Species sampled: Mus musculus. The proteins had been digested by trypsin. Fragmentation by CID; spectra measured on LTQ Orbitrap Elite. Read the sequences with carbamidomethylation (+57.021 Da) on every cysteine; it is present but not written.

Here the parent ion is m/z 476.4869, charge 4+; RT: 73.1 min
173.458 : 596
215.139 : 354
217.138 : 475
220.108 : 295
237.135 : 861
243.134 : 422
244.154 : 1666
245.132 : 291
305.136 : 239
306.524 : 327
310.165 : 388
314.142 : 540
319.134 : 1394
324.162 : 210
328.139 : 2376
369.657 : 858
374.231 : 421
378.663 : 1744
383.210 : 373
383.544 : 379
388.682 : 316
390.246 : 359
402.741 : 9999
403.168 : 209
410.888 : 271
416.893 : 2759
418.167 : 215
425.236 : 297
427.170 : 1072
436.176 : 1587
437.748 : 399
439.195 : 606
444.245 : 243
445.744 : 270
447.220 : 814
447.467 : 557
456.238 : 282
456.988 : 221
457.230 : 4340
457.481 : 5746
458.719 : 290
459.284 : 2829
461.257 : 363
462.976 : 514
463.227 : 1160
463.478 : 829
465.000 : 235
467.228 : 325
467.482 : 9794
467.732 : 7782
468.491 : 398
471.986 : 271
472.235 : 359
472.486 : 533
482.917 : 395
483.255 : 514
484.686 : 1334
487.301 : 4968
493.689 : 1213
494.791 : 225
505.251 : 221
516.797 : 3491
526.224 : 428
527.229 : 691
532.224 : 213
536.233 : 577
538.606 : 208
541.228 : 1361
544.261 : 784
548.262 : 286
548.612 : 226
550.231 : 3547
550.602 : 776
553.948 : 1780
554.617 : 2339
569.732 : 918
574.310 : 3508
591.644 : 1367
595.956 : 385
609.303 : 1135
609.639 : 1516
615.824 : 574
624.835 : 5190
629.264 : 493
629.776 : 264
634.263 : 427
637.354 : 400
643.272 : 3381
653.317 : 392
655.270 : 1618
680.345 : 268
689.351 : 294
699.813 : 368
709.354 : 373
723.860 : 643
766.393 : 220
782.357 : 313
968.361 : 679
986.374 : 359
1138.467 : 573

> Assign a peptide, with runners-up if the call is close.
VHSDSETDDIGFIPSKR
Reliability: 99%
Could also be: none

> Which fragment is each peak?
| m/z | ion |
|---|---|
| 237.14 | b2 |
| 244.15 | y4++ |
| 306.52 | y8+++ |
| 319.13 | b6-H2O++ |
| 328.14 | b6++ |
| 369.66 | b7-H2O++ |
| 374.23 | y6++ |
| 378.66 | b7++ |
| 383.21 | y10+++ |
| 383.54 | y10+++ M+1 |
| 390.25 | y3 |
| 402.74 | y7++ |
| 416.89 | y11+++ |
| 427.17 | b8-H2O++ |
| 436.18 | b8++ |
| 439.20 | b4 |
| 459.28 | y8++ |
| 471.99 | p-H2O++++ |
| 472.24 | p-NH3++++ |
| 472.49 | p-NH3++++ M+1 |
| 484.69 | b9-H2O++ |
| 487.30 | y4 |
| 493.69 | b9++ |
| 516.80 | y9++ |
| 526.22 | b5 |
| 541.23 | b10-H2O++ |
| 550.23 | b10++ |
| 569.73 | b11-H2O++ |
| 574.31 | y10++ |
| 615.82 | y11-H2O++ |
| 624.84 | y11++ |
| 643.27 | b12-H2O++ |
| 655.27 | b6 |
| 680.35 | y12-H2O++ |
| 689.35 | y12++ |
| 699.81 | b13-H2O++ |
| 723.86 | y13-H2O++ |
| 968.36 | b9-H2O |
| 986.37 | b9 |
| 1138.47 | b11-H2O |

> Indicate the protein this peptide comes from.
Disks large homolog 4 (Dlg4, Q62108), residues 476 to 492.

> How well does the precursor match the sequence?
A theoretical m/z of 476.4853 puts the error at +3.4 ppm.

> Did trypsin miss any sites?
The chain stayed uncut after K16, which makes 1.

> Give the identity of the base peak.
mz=402.741; ion=y7++; description=the last 7 residues (GFIPSKR), charge 2+